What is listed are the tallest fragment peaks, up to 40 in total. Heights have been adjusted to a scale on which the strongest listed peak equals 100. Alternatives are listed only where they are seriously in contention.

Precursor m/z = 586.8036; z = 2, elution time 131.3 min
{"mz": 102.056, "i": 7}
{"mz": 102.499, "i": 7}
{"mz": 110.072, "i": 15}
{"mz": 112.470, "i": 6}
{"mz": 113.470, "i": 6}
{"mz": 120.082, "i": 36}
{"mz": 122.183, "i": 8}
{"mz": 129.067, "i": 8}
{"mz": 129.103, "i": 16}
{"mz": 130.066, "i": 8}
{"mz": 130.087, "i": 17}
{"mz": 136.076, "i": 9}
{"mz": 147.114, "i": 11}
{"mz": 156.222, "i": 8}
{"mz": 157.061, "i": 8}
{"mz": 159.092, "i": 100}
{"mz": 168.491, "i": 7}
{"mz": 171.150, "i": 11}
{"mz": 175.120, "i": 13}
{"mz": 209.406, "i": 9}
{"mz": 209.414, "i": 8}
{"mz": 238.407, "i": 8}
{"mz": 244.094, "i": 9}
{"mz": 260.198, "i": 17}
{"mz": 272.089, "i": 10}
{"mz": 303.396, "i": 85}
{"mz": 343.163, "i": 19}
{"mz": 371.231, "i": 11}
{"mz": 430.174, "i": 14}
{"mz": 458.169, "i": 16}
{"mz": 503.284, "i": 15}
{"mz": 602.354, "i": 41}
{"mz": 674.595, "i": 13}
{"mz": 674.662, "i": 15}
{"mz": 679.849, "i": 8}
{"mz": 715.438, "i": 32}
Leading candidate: [+27.9949]-GADWIVNEIK
Certainty: 0.85
Modifications: formylation on the N-terminus | Calculated mass: 1171.5873 Da | Mass error: +4.5 ppm | Matched intensity: 56% | Backbone bonds with an ion: 7 of 9 | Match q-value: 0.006 | Protein: NADH dehydrogenase [ubiquinone] flavoprotein 1, mitochondrial (ND-51, Q9VMI3) | Location: 87-96 | Protein's organism: Drosophila melanogaster | Measured neutral mass: 1171.593 Da | Stretches of unproven order: G1-A2, N7-E8
Marked peaks:
{"mz": 102.056, "i": 7} imm(E)
{"mz": 102.499, "i": 7} ?
{"mz": 110.072, "i": 15} ?
{"mz": 112.470, "i": 6} ?
{"mz": 113.470, "i": 6} ?
{"mz": 120.082, "i": 36} ?
{"mz": 122.183, "i": 8} ?
{"mz": 129.067, "i": 8} a2
{"mz": 129.103, "i": 16} y1-H2O
{"mz": 130.066, "i": 8} ?
{"mz": 130.087, "i": 17} y1-NH3
{"mz": 136.076, "i": 9} ?
{"mz": 147.114, "i": 11} y1
{"mz": 156.222, "i": 8} ?
{"mz": 157.061, "i": 8} b2
{"mz": 159.092, "i": 100} imm(W)
{"mz": 168.491, "i": 7} ?
{"mz": 171.150, "i": 11} ?
{"mz": 175.120, "i": 13} ?
{"mz": 209.406, "i": 9} ?
{"mz": 209.414, "i": 8} ?
{"mz": 238.407, "i": 8} ?
{"mz": 244.094, "i": 9} a3
{"mz": 260.198, "i": 17} y2
{"mz": 272.089, "i": 10} b3
{"mz": 303.396, "i": 85} ?
{"mz": 343.163, "i": 19} internal VNE
{"mz": 371.231, "i": 11} y3-H2O
{"mz": 430.174, "i": 14} a4
{"mz": 458.169, "i": 16} b4
{"mz": 503.284, "i": 15} y4
{"mz": 602.354, "i": 41} y5
{"mz": 674.595, "i": 13} ?
{"mz": 674.662, "i": 15} ?
{"mz": 679.849, "i": 8} ?
{"mz": 715.438, "i": 32} y6

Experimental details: This one is from Drosophila melanogaster. The proteins underwent trypsin digestion. The fragments were produced by HCD.